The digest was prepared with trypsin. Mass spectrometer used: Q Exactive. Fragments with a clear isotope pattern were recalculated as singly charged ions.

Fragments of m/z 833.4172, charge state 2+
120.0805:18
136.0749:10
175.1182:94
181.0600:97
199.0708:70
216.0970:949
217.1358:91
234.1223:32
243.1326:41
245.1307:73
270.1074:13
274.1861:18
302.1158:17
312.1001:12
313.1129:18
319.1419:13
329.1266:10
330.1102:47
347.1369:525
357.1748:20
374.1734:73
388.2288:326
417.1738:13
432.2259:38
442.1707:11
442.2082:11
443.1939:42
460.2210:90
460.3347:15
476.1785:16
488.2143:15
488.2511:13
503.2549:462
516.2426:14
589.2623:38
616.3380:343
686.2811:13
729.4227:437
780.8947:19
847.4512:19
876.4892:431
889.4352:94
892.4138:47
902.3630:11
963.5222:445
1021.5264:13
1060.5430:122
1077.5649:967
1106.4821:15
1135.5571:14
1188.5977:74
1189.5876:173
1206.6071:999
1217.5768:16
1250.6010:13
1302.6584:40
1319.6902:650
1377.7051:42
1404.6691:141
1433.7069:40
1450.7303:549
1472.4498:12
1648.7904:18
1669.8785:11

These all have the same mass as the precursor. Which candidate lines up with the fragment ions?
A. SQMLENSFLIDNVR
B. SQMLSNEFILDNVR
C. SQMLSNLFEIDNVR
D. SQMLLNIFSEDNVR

Answer: A

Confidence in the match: 0.99
Labelled peaks:
120.0805  imm(F)
175.1182  y1
199.0708  b2-NH3
216.0970  b2
217.1358  internal-ML-CO
243.1326  internal-LE
245.1307  internal-ML
274.1861  y2
319.1419  a3
329.1266  b3-H2O
330.1102  b3-NH3
347.1369  b3
357.1748  internal-LEN
374.1734  internal-MLE
388.2288  y3
432.2259  a4
442.2082  b4-H2O
443.1939  b4-NH3
460.2210  b4
488.2143  internal-MLEN
503.2549  y4
589.2623  b5
616.3380  y5
686.2811  b6-NH3
729.4227  y6
780.8947  y13-H2O++
876.4892  y7
963.5222  y8
1060.5430  y9-NH3
1077.5649  y9
1188.5977  y10-H2O
1189.5876  y10-NH3
1206.6071  y10
1302.6584  y11-NH3
1319.6902  y11
1433.7069  y12-NH3
1450.7303  y12